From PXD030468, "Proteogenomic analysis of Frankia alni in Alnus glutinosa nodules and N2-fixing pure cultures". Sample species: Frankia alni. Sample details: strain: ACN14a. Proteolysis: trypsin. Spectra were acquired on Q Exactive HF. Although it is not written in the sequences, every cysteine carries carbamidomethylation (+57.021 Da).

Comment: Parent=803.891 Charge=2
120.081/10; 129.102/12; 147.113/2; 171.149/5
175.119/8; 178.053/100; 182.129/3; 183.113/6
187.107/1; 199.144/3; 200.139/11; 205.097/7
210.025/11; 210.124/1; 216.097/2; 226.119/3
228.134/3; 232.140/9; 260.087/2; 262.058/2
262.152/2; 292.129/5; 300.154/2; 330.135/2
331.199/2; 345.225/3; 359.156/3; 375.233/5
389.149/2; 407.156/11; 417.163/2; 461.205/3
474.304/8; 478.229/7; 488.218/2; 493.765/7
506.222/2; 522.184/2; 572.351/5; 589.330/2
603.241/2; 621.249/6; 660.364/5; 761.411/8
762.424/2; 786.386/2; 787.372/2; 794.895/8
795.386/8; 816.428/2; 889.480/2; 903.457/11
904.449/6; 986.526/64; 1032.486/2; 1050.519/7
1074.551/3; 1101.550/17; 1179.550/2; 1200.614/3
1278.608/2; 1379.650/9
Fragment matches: 120.081 = immonium F, 175.119 = y1, 205.097 = b2, 226.119 = int. PQ, 260.087 = int. GSD, 262.152 = y2, 292.129 = b3, 359.156 = int. GSDV, 375.233 = y3, 389.149 = b4-H2O, 407.156 = b4, 417.163 = int. SDVD, 474.304 = y4, 478.229 = a5, 488.218 = b5-H2O, 493.765 = y9²⁺, 506.222 = b5, 589.330 = y5, 603.241 = b6-H2O, 621.249 = b6, 660.364 = y6, 761.411 = y7, 889.480 = y8, 986.526 = y9, 1101.550 = y10, 1200.614 = y11
Sequence: FGSDVDPQTADVLSR
Certainty: secure
Mods: none; Molecular formula: C68H107N19O26; Calculated monoisotopic mass: 1605.7635 Da; Share of listed intensity explained: 43%; From protein: Proteasome accessory factor PafA2 (FRAAL2870, Q0RLU0); Residues: 318-332; Order not fixed by the main ion series: F1-G2